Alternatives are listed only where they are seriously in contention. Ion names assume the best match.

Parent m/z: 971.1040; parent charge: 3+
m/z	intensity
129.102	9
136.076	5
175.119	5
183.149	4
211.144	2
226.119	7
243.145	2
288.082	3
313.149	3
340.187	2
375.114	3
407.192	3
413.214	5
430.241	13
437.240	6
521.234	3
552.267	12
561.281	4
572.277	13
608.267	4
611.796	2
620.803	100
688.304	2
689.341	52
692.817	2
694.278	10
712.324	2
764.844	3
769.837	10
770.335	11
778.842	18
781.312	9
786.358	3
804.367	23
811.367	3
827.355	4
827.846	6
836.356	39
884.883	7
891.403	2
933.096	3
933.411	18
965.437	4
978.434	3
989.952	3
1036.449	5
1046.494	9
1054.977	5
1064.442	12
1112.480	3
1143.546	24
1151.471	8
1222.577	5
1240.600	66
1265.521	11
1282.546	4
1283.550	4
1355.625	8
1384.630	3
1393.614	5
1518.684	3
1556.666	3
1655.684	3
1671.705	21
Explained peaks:
ion	m/z
y(1) +R	175.119
y(4) +PSA	430.241
y(5) +M	561.281
y(7) +GA	689.341
y(8) +D	804.367
y(9) +E	933.411
y(10) +L	1046.494
y(11) +P	1143.546
y(11)²⁺	572.277
y(12) +P	1240.600
y(12)²⁺	620.803
y(13) +D	1355.625
y(14) +Y	1518.684
b(3) +DGD	288.082
b(4) +S	375.114
b(6) +YR	694.278
b(7) +S	781.312
b(9) +PW	1064.442
b(10) +S	1151.471
b(11) +N	1265.521
b(12) +K	1393.614
b(13) +Y	1556.666
b(13)²⁺	778.842
b(14) +D	1671.705
b(14)²⁺	836.356
b(15)²⁺ +P	884.883
b(17)²⁺ +PL	989.952
y(4)-NH3	413.214
y(8)-H2O	786.358
y(12)-H2O²⁺	611.796
b(12)-H2O²⁺	688.304
b(13)-H2O²⁺	769.837
b(13)-NH3²⁺	770.335
b(14)-H2O²⁺	827.355
b(14)-NH3²⁺	827.846
a(9)	1036.449
precursor-NH3³⁺	965.437
PL-CO internal	183.149
PL internal	211.144
NK internal	243.145
PLE internal	340.187
KYD internal	407.192
PPLE internal	437.240
NKYD internal	521.234
PPLED internal	552.267
imm(Y)	136.076
Peptide: DGDSYRSPWSNKYDPPLEDGAMPSAR, 99%
Mods: none; Elemental formula: C125H183N35O44S; Mass error: +0.8 ppm; Intensity explained: 89%; Bond coverage: 18 of 25; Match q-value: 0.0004; From protein: F-actin-capping protein subunit beta (CAPZB, P47756); Residues: 67-92; Taxon: Homo sapiens; Precursor neutral mass: 2910.290 Da; Residues whose order the peaks leave open: D1-D3, Y5-R6, P8-W9, G20-A21, P23-A25

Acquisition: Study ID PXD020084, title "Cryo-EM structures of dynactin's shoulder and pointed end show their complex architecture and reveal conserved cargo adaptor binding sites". The sample was sourced from Homo sapiens. Digestion protease: trypsin. Run on Orbitrap Fusion Lumos.